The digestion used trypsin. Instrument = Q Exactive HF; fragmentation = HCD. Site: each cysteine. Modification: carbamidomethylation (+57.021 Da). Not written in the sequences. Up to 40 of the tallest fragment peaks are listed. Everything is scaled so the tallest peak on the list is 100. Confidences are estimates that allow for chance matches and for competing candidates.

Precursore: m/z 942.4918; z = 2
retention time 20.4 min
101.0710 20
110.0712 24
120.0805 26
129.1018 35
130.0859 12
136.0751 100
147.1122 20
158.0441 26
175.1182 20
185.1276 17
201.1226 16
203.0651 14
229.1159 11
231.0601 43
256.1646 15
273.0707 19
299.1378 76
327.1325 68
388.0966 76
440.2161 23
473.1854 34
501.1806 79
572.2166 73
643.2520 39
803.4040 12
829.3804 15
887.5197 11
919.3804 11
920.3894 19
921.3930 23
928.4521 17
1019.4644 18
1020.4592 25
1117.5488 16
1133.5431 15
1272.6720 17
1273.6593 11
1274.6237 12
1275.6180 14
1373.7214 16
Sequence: YYLATGGGDVSQAEVLLK (highly likely, 90%)
Modifications: none | Intensity explained: 35% | Bond coverage: 6 of 17 | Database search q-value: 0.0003 | Precursor neutral mass: 1882.969 Da
Peak annotations:
101.0710 20 = imm Q
110.0712 24 = ?
120.0805 26 = ?
129.1018 35 = y1-H2O
130.0859 12 = y1-NH3
136.0751 100 = imm Y
147.1122 20 = y1
158.0441 26 = ?
175.1182 20 = ?
185.1276 17 = ?
201.1226 16 = ?
203.0651 14 = ?
229.1159 11 = ?
231.0601 43 = ?
256.1646 15 = ?
273.0707 19 = ?
299.1378 76 = a2
327.1325 68 = b2
388.0966 76 = ?
440.2161 23 = b3
473.1854 34 = ?
501.1806 79 = ?
572.2166 73 = ?
643.2520 39 = ?
803.4040 12 = ?
829.3804 15 = ?
887.5197 11 = y8
919.3804 11 = ?
920.3894 19 = ?
921.3930 23 = ?
928.4521 17 = ?
1019.4644 18 = ?
1020.4592 25 = ?
1117.5488 16 = ?
1133.5431 15 = ?
1272.6720 17 = y13
1273.6593 11 = ?
1274.6237 12 = ?
1275.6180 14 = ?
1373.7214 16 = y14